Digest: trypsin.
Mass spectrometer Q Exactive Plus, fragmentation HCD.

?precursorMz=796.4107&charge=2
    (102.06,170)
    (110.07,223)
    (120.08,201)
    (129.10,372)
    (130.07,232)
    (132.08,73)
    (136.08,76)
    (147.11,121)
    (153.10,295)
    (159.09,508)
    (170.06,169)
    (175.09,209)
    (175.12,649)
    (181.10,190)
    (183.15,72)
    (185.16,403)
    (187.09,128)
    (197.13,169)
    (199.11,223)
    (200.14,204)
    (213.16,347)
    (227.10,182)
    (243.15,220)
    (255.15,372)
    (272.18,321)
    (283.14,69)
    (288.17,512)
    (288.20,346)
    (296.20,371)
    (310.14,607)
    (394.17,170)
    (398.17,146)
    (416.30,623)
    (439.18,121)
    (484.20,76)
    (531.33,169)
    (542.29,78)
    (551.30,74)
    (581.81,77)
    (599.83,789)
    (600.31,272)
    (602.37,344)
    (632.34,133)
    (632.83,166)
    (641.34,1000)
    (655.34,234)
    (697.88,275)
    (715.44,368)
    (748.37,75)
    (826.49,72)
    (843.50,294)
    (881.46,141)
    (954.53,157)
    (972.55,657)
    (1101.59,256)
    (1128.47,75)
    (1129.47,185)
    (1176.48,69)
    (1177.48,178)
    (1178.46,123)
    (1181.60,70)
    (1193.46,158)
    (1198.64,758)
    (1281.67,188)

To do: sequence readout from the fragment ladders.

Precursor (2+) at m/z 796.4107: neutral mass 1590.807 Da.

y series | from C-terminus | start H2O + H+ (19.018):
y1 175.12: +156.10 = R
y2 288.20: +113.08 = L/I
y3 416.30: +128.10 = K
y4 531.33: +115.03 = D
y5 602.37: +71.04 = A
y6 715.44: +113.07 = L/I
y7 843.50: +128.06 = Q
y8 972.55: +129.05 = E
y9 1101.59: +129.04 = E
y10 1198.64: +97.05 = P
Delta (MH+ - last y): 393.17 = unidentified residues

Stepping through the b ions from the N-terminus, beginning from a proton (1.007):
b2 213.16: +212.15 = maybe L/I + V; order not shown
b3 394.17: +181.01 = T(+79.97)

So far the sequence reads [gap 212.15]T(ph)PEEQLADKLR, with masses in place of the unread parts. Mass does not tell L from I, so L stands for either.

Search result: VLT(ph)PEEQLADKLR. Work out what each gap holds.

VL weighs 212.152, for the gap of 212.15.
Whole peptide: calculated 1590.802 Da, measured 1590.807.

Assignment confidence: near certain
Explained peaks:
175.12,y1
288.20,y2
416.30,y3
531.33,y4
602.37,y5
715.44,y6
843.50,y7
972.55,y8
1101.59,y9
551.30,y9++
1198.64,y10
599.83,y10++
213.16,b2
394.17,b3
954.53,y8-H2O
542.29,y9-H2O++
1181.60,y10-NH3
1281.67,y11-H3PO4
641.34,y11-H3PO4++
697.88,y12-H3PO4++
296.20,b3-H3PO4
185.16,a2
199.11,int PE-CO
227.10,int PE
484.20,int PEEQ
102.06,imm E